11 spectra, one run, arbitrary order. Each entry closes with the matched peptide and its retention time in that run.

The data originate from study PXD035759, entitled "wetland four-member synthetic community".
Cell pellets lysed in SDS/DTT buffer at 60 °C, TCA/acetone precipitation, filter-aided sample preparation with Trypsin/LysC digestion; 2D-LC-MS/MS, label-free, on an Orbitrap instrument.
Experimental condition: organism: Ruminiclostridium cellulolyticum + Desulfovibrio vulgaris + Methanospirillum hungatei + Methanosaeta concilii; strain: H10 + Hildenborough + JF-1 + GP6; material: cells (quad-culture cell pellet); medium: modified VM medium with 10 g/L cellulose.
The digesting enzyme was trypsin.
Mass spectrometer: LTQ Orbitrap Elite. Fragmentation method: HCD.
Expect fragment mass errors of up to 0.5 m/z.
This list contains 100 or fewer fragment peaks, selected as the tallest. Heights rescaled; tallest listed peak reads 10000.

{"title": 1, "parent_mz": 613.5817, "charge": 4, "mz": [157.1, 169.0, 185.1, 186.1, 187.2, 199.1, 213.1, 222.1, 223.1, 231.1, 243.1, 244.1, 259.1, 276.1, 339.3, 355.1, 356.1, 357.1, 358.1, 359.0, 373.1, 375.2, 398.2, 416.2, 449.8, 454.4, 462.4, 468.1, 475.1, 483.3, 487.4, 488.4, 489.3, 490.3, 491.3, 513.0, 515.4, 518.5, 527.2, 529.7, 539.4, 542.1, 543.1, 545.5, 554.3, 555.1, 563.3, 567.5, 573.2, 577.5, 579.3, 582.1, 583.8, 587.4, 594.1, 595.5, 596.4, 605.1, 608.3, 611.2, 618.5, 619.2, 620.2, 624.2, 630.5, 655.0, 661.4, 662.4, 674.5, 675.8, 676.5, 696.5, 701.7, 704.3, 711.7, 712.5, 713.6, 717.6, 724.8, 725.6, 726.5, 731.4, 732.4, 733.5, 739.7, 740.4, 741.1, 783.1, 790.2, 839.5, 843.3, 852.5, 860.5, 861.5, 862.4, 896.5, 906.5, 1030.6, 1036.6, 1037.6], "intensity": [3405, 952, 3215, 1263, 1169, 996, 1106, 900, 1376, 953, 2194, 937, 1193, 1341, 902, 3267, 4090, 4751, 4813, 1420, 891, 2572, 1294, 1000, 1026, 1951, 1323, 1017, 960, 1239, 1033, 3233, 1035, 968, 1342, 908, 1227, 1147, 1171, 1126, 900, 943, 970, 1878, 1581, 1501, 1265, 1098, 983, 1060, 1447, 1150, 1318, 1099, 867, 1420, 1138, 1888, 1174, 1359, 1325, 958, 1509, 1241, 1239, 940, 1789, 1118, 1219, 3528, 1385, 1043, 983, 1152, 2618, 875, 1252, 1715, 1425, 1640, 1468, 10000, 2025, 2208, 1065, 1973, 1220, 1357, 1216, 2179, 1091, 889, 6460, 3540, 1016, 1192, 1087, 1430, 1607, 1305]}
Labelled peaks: 157.1 [a2], 185.1 [b2], 276.1 [y2], 375.2 [y3], 462.4 [b8^2], 488.4 [y4], 489.3 [y4+i], 554.3 [b10^2], 587.4 [y5], 608.3 [y12^2], 674.5 [y6], 675.8 [b12^2], 711.7 [b13^2], 731.4 [y7], 732.4 [y7+i], 860.5 [y8], 861.5 [y8+i], 1030.6 [y10], 1036.6 [b9], 1037.6 [b9+i]
Possible identities:
- ALEEPVRQIAENAGLEGSVIVEK, probability 99%
Retention time: 49.4 min

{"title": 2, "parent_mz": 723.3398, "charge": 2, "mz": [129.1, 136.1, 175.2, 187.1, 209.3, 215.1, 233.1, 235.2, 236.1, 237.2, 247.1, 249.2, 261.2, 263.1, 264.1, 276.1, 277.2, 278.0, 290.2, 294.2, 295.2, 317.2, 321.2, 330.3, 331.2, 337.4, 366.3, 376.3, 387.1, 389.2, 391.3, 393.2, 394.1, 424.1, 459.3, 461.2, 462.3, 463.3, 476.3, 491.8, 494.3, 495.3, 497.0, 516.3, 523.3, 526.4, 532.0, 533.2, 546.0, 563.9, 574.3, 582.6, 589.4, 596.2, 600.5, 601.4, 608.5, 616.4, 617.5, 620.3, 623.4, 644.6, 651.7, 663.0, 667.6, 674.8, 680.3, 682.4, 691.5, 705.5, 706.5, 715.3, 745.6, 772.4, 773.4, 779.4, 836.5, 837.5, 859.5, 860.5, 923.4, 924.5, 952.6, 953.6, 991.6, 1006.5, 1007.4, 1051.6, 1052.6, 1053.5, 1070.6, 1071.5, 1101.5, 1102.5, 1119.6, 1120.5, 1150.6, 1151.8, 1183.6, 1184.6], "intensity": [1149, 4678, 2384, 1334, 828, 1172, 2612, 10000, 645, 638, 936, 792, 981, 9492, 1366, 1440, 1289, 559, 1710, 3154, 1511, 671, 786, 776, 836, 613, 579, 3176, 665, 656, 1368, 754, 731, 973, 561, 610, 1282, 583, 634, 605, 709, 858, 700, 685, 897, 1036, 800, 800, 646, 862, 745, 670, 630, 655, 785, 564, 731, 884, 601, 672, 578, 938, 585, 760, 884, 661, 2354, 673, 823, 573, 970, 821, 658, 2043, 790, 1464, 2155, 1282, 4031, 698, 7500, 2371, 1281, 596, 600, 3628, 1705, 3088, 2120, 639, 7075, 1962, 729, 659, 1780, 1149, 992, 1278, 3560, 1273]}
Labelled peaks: 136.1 [immonium Y], 175.2 [y1], 235.2 [a2], 263.1 [b2], 290.2 [y2], 376.3 [b3], 462.3 [y8^2], 495.3 [a4], 516.3 [y4-17], 523.3 [b4], 533.2 [y4], 680.3 [y5], 779.4 [y6], 836.5 [y7], 837.5 [y7+i], 923.4 [y8], 924.5 [y8+i], 1070.6 [y9], 1071.5 [y9+i], 1183.6 [y10], 1184.6 [y10+i]
Possible identities:
- VYIFSGVM(ox)QDDR, probability 99%
Retention time: 32.6 min

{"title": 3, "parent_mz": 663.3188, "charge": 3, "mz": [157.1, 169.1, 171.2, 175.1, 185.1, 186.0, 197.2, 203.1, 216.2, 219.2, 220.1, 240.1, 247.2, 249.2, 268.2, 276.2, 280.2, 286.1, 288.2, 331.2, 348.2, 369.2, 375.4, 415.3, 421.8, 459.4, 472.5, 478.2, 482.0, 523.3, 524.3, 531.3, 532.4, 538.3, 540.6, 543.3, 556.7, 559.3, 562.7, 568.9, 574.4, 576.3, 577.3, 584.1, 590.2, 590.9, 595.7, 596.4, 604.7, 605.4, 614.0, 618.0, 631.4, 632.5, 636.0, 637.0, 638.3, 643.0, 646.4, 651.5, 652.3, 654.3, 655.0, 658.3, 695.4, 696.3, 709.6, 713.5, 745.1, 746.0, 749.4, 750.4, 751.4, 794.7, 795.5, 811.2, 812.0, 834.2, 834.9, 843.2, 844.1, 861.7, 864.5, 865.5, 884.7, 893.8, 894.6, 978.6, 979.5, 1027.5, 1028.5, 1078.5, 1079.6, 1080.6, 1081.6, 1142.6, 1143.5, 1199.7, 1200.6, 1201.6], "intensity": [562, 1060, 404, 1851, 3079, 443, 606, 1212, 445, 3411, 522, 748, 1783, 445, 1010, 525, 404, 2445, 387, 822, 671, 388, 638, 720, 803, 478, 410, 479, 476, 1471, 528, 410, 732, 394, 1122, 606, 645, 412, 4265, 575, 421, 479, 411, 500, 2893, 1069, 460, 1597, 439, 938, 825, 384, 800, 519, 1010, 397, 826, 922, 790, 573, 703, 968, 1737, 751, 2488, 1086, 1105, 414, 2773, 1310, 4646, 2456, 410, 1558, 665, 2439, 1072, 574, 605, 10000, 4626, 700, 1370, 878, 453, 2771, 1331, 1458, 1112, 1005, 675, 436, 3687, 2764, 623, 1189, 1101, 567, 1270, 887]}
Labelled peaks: 175.1 [a2], 185.1 [b2-18], 203.1 [b2], 276.2 [a3], 286.1 [b3-18 or b6^2], 421.8 [y8^2], 523.3 [y5], 524.3 [y5+i], 538.3 [b11^2], 562.7 [y17^3 or y12-18^2], 636.0 [y13^2], 638.3 [y6], 695.4 [y7], 696.3 [y7+i], 709.6 [y14^2], 745.1 [y15^2], 794.7 [y16^2], 843.2 [y17^2], 893.8 [y18^2], 1027.5 [y11], 1028.5 [y11+i], 1142.6 [y12]
Possible identities:
- TTTPVAFKDGGAFGDGTM(ox)AK, probability 99%
Retention time: 27.8 min

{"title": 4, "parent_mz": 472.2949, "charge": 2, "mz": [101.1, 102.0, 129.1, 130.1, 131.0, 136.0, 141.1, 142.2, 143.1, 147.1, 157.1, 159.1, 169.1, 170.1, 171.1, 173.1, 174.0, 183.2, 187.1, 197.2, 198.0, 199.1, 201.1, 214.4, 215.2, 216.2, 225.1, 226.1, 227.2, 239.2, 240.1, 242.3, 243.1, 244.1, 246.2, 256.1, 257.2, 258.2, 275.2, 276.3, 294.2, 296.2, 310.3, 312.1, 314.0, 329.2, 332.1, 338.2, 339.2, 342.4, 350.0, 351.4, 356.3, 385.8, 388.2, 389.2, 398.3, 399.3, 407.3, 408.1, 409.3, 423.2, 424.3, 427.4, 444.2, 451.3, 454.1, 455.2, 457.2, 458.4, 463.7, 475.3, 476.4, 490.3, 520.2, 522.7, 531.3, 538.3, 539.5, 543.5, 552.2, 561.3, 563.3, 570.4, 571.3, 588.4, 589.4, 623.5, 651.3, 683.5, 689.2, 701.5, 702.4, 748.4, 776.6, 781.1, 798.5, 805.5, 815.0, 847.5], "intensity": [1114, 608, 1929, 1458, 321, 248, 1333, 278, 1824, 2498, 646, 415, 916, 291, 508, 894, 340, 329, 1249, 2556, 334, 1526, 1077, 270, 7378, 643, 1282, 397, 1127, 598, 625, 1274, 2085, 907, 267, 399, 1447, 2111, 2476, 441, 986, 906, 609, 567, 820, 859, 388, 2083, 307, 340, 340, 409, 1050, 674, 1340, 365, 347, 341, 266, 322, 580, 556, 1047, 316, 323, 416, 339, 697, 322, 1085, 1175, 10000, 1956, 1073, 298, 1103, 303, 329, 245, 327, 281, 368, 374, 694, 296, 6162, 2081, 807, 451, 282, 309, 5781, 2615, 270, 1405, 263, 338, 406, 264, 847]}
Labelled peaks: 129.1 [y1-18], 147.1 [y1], 215.2 [a2], 225.1 [b2-18], 243.1 [b2], 257.2 [y2-18], 258.2 [y2-17], 275.2 [y2], 338.2 [b3-18], 356.3 [b3], 388.2 [y3], 389.2 [y3+i], 451.3 [b4-18], 475.3 [y4], 476.4 [y4+i], 538.3 [b5-18], 570.4 [y5-18], 588.4 [y5], 589.4 [y5+i], 651.3 [b6-18], 683.5 [y6-18], 701.5 [y6], 702.4 [y6+i]
Possible identities:
- ELLLSIQK, probability 99%
Retention time: 31.7 min

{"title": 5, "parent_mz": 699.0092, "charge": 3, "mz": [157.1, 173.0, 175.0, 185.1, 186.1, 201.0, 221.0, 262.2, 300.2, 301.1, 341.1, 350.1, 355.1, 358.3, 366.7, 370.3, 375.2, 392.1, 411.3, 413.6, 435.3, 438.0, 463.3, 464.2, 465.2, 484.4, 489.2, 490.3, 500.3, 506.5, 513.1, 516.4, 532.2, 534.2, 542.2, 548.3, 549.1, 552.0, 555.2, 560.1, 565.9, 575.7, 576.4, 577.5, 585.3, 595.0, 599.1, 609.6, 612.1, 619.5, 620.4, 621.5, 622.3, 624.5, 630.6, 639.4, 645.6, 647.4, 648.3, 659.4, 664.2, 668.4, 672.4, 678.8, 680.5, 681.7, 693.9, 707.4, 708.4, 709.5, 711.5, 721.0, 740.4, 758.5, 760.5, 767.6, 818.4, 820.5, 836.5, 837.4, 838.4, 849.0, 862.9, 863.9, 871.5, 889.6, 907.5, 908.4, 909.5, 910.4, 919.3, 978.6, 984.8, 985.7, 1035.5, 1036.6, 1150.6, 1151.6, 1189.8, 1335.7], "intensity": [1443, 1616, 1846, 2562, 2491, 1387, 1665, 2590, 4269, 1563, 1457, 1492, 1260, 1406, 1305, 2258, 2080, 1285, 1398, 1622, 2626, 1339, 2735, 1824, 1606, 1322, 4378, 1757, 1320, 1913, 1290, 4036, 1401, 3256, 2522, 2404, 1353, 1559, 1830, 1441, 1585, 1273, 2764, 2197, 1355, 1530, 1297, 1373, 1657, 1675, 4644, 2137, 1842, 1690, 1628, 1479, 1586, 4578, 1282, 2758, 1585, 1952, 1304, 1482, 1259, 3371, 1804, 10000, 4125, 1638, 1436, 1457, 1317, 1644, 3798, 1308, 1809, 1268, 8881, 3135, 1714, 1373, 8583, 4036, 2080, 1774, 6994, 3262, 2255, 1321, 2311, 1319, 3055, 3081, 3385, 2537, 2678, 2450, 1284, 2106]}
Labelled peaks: 175.0 [y1], 262.2 [y2], 300.2 [b3], 358.3 [y3-17], 375.2 [y3], 463.3 [b4], 489.2 [y4], 490.3 [y4+i], 576.4 [b5], 595.0 [b12^2], 620.4 [y5], 621.5 [y5+i], 630.6 [b13^2], 647.4 [b6], 648.3 [b6+i], 668.4 [y13^2], 707.4 [y6], 708.4 [y6+i], 760.5 [b7 or y15^2], 818.4 [y7-18], 836.5 [y7], 837.4 [y7+i], 907.5 [y8], 908.4 [y8+i], 978.6 [y9], 1035.5 [y10], 1036.6 [y10+i], 1150.6 [y11], 1151.6 [y11+i], 1335.7 [y13]
Possible identities:
- LADYLAIGQDGAAESMNISR, probability 99%
Retention time: 46.0 min

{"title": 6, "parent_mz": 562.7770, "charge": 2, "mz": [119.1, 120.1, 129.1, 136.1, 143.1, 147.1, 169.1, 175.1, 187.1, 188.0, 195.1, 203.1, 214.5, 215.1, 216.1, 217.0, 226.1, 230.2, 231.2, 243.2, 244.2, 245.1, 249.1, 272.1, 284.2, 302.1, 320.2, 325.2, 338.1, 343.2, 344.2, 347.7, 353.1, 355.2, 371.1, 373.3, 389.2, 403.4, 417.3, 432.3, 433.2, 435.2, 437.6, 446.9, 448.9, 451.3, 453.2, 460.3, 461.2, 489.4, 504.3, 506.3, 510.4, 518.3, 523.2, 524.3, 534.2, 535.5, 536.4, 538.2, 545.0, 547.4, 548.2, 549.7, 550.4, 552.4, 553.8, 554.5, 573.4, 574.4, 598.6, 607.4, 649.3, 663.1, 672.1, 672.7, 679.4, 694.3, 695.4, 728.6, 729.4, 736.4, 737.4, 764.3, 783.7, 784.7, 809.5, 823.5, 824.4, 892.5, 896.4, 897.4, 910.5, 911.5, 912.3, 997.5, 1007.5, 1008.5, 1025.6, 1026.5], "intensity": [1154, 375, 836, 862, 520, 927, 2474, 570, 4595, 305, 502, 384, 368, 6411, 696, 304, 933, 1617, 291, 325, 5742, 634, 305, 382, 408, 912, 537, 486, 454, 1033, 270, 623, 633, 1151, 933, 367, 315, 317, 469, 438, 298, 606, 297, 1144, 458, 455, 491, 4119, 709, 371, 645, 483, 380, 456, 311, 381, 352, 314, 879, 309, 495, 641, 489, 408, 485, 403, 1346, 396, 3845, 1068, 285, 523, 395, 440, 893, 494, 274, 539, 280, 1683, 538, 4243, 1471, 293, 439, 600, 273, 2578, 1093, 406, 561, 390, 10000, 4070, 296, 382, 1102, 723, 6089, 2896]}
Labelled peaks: 129.1 [y1-18], 136.1 [immonium Y], 147.1 [y1], 187.1 [a2], 215.1 [b2], 226.1 [y2-18], 244.2 [y2], 284.2 [b3-18], 302.1 [b3], 355.2 [y3-18], 371.1 [b4-18], 373.3 [y3], 389.2 [b4], 446.9 [y8-18^2], 460.3 [y4], 461.2 [y4+i], 534.2 [b5-18], 553.8 [p-18^2], 573.4 [y5], 574.4 [y5+i], 736.4 [y6], 737.4 [y6+i], 823.5 [y7], 824.4 [y7+i], 892.5 [y8-18], 910.5 [y8], 911.5 [y8+i], 1007.5 [y9-18], 1025.6 [y9], 1026.5 [y9+i]
Possible identities:
- VDSSYISEPK, probability 99%
Retention time: 18.1 min

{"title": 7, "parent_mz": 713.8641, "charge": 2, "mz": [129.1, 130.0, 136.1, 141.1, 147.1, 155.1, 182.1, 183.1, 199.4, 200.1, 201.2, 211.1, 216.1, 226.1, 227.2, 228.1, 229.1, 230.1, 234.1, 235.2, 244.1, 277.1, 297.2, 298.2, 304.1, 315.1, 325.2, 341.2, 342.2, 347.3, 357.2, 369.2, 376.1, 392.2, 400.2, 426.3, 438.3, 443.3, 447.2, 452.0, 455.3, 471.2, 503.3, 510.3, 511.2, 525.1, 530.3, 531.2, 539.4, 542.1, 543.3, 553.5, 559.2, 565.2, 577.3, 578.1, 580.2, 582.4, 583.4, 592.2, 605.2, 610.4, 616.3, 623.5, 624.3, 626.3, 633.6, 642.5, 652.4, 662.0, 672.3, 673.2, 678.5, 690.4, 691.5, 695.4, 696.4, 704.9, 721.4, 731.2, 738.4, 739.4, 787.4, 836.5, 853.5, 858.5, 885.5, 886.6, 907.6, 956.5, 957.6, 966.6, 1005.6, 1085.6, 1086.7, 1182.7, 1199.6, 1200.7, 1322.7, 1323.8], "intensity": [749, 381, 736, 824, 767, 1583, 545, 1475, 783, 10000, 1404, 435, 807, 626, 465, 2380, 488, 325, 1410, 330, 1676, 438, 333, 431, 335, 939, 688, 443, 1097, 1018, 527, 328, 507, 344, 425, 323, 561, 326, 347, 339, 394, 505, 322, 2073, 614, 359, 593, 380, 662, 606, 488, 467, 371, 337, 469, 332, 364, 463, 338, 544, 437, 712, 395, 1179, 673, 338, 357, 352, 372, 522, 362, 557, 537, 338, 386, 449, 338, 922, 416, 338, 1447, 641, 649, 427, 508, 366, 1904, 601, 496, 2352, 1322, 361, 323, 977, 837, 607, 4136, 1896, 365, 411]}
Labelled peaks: 129.1 [y1-18], 136.1 [immonium Y], 147.1 [y1], 200.1 [a2], 211.1 [b2-17], 216.1 [y2-18], 228.1 [b2], 234.1 [y2], 325.2 [b3-17], 342.2 [b3], 347.3 [y3], 471.2 [b4], 510.3 [y4], 511.2 [y4+i], 623.5 [y5], 672.3 [b6-17], 704.9 [p-18^2], 721.4 [y6-17], 738.4 [y6], 739.4 [y6+i], 787.4 [b7-17], 885.5 [y7], 886.6 [y7+i], 956.5 [y8], 957.6 [y8+i], 1085.6 [y9], 1086.7 [y9+i], 1182.7 [y10-17], 1199.6 [y10], 1200.7 [y10+i]
Possible identities:
- NINEAFDIYLSK, probability 99%
Retention time: 45.2 min

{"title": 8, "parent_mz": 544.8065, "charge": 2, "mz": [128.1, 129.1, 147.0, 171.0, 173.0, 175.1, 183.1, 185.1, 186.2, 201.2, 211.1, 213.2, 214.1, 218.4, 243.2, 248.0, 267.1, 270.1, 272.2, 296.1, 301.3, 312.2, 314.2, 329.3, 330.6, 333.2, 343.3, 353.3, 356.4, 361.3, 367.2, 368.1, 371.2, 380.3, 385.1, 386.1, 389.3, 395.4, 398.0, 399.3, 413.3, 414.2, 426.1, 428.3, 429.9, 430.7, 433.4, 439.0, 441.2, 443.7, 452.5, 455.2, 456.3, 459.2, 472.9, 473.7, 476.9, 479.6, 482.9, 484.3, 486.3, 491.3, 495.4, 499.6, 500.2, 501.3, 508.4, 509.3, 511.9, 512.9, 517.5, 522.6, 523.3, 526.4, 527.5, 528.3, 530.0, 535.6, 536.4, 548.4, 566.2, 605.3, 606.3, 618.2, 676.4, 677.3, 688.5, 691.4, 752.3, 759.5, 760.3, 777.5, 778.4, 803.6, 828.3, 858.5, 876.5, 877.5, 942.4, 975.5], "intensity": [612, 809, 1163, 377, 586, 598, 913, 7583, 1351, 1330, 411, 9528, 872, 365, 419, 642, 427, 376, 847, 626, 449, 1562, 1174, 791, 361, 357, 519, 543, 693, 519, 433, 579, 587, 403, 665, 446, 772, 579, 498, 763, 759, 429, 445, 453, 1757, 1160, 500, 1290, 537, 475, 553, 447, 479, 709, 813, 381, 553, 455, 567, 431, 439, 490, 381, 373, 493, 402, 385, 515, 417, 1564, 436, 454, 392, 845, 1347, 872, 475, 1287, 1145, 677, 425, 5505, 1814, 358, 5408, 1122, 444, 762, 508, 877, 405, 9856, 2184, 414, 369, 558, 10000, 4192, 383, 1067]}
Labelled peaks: 175.1 [y1], 185.1 [a2], 213.2 [b2], 312.2 [b3], 333.2 [y3], 413.3 [b4], 429.9 [y9-18^2], 439.0 [y9^2], 484.3 [b5], 523.3 [b6-18], 548.4 [y5], 605.3 [y6], 606.3 [y6+i], 676.4 [y7], 677.3 [y7+i], 759.5 [y8-18], 777.5 [y8], 778.4 [y8+i], 858.5 [y9-18], 876.5 [y9], 877.5 [y9+i]
Possible identities:
- VLVTAGTNGTR, probability 99%
Retention time: 12.8 min

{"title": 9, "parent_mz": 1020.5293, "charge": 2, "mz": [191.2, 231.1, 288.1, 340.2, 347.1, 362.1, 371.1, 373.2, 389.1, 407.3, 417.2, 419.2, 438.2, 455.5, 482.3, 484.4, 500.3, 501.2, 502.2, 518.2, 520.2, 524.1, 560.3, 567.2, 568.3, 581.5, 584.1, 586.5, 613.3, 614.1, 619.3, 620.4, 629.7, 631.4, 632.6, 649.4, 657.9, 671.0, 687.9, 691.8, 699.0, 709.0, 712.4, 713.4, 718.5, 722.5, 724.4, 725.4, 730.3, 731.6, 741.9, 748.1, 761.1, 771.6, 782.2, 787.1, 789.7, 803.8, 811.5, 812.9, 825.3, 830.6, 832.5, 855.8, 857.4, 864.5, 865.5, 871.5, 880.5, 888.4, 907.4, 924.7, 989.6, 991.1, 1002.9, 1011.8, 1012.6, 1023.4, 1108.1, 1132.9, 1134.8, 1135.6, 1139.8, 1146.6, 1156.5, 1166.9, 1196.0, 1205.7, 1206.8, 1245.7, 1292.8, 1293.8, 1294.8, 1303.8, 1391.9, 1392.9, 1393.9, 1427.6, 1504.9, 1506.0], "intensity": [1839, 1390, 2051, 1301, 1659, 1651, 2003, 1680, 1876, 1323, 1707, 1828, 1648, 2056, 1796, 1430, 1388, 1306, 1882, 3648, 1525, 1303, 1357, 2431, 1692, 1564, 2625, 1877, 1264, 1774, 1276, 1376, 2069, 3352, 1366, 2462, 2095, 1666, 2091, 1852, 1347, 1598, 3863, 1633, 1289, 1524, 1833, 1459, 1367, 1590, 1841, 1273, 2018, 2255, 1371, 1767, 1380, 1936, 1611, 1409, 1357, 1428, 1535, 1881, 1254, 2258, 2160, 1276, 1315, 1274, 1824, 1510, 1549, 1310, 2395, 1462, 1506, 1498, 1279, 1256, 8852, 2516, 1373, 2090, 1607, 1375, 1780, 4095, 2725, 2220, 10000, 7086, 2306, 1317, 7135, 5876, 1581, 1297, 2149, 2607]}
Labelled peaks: 231.1 [b2], 407.3 [a4], 518.2 [b5-18], 631.4 [b6-18], 649.4 [b6], 803.8 [y14^2], 811.5 [y6], 924.7 [y7], 1011.8 [p-18^2], 1134.8 [y9], 1135.6 [y9+i], 1205.7 [y10], 1206.8 [y10+i], 1292.8 [y11], 1293.8 [y11+i], 1391.9 [y12], 1392.9 [y12+i], 1504.9 [y13]
Possible identities:
- ETFGTLVSALPIEDEKYK, probability 98%
Retention time: 49.0 min

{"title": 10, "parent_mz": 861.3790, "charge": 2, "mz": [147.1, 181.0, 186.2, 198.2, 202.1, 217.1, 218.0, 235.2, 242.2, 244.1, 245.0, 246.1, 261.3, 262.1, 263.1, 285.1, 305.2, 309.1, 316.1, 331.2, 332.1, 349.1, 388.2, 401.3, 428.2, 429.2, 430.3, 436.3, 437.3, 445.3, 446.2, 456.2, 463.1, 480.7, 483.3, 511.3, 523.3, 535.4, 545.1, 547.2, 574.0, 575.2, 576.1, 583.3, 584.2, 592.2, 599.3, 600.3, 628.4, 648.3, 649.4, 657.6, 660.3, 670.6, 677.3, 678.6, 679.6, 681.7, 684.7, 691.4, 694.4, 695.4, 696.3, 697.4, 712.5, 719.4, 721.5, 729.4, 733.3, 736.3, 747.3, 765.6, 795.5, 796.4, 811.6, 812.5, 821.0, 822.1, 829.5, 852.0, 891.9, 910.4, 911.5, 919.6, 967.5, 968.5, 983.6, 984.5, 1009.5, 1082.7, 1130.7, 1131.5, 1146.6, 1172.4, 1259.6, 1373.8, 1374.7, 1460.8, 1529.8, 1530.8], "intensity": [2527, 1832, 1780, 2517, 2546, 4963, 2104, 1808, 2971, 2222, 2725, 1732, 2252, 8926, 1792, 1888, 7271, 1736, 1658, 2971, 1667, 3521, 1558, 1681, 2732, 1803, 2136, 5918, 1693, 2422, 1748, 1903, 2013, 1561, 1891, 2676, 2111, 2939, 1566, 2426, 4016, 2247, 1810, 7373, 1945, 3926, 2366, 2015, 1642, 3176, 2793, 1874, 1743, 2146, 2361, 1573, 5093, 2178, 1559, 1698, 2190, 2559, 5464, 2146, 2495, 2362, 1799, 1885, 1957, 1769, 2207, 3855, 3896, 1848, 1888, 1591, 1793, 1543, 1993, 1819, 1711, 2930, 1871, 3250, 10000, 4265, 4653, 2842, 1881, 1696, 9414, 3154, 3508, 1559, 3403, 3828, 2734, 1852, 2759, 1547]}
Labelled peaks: 147.1 [y1], 244.1 [b2-18], 245.0 [b2-17], 262.1 [b2], 305.2 [y3], 331.2 [b3-18], 349.1 [b3], 436.3 [y4], 437.3 [y4+i], 463.1 [b4], 583.3 [y5], 584.2 [y5+i], 592.2 [b5], 696.3 [y6], 697.4 [y6+i], 795.5 [y7], 796.4 [y7+i], 910.4 [y8], 911.5 [y8+i], 967.5 [y9], 968.5 [y9+i], 1130.7 [y10], 1131.5 [y10+i], 1259.6 [y11], 1373.8 [y12], 1374.7 [y12+i], 1460.8 [y13]
Possible identities:
- M(ox)NSNEYGDVLFMSAK, probability 99%
Retention time: 40.6 min

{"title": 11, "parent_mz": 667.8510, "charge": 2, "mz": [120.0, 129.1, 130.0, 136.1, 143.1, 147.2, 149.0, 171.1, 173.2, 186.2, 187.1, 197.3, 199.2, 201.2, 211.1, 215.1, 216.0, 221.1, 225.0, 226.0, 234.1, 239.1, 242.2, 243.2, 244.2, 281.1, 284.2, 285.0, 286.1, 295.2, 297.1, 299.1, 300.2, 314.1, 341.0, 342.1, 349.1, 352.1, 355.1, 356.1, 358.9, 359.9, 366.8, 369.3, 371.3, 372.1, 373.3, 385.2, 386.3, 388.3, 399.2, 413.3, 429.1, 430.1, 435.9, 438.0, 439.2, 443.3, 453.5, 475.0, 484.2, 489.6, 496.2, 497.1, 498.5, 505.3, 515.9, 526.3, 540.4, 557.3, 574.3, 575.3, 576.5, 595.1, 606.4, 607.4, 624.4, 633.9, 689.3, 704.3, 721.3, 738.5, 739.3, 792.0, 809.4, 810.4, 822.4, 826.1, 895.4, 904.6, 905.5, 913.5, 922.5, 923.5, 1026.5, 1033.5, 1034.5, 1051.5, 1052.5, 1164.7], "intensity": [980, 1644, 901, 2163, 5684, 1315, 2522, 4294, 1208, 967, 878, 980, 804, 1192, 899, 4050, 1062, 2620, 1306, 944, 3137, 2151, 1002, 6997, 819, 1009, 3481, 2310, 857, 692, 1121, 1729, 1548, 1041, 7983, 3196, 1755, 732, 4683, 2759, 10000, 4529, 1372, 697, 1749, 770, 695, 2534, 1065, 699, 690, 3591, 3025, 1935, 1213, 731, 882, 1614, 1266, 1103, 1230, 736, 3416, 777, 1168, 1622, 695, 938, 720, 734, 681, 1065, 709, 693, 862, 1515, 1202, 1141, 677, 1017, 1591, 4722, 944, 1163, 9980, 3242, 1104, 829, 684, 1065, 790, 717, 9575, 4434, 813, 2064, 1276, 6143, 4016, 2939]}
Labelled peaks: 120.0 [immonium F], 129.1 [y1-18], 143.1 [a2], 147.2 [y1], 171.1 [b2], 234.1 [y2], 284.2 [b3], 349.1 [y3], 385.2 [a4], 413.3 [b4], 496.2 [y4], 497.1 [y4+i], 526.3 [b5], 624.4 [y5], 738.5 [y6], 739.3 [y6+i], 809.4 [y7], 810.4 [y7+i], 822.4 [b8-17], 922.5 [y8], 923.5 [y8+i], 1033.5 [y9-18], 1051.5 [y9], 1052.5 [y9+i], 1164.7 [y10]
Possible identities:
- GIIELANQFDSK, probability 99%
Retention time: 43.1 min